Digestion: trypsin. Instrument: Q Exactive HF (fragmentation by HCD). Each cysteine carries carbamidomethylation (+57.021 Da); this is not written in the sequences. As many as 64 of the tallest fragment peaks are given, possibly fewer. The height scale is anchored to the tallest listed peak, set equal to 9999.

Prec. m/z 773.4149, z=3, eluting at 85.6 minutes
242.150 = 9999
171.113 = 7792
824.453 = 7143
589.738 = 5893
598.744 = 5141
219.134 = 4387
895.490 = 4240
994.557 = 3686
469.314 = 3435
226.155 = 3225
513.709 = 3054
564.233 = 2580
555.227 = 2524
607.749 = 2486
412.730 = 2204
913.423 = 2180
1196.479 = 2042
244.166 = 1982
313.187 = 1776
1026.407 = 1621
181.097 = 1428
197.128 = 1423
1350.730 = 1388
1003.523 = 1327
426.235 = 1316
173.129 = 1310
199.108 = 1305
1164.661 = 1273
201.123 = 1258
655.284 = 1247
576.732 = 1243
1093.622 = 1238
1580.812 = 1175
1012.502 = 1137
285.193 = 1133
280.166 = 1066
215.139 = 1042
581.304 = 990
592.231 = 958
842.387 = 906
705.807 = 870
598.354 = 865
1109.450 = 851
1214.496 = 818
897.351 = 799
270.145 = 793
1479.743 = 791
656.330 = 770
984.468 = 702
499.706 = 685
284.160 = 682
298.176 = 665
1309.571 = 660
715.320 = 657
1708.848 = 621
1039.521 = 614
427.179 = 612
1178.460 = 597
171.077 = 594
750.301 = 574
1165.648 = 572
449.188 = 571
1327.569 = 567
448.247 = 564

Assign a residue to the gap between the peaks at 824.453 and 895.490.
It works out to 71.037, which fits alanine (A) (residue mass 71.037).

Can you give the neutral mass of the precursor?
Mass (neutral) 2317.223 Da, computed as (m/z − 1.00728) × 3.

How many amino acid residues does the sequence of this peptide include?
The peptide is 23 residues long.

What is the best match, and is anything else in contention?
AVAAPTVQTEGEAVVAPEEPKPK
How sure: 0.99

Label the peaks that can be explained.
b2: 171.113
internal TV-CO: 173.129
internal PT-H2O: 181.097
internal PT: 199.108
internal TV: 201.123
y2-H2O: 226.155
b3: 242.150
y2: 244.166
internal APT: 270.145
internal PTV-H2O: 280.166
a4: 285.193
internal PTV: 298.176
b4: 313.187
y7++: 412.730
internal PTVQ: 426.235
y8++: 448.247
y4: 469.314
y5: 598.354
y7: 824.453
y8: 895.490
y9: 994.557
y19++: 1003.523
y10: 1093.622
y11: 1164.661
y13: 1350.730
y15: 1580.812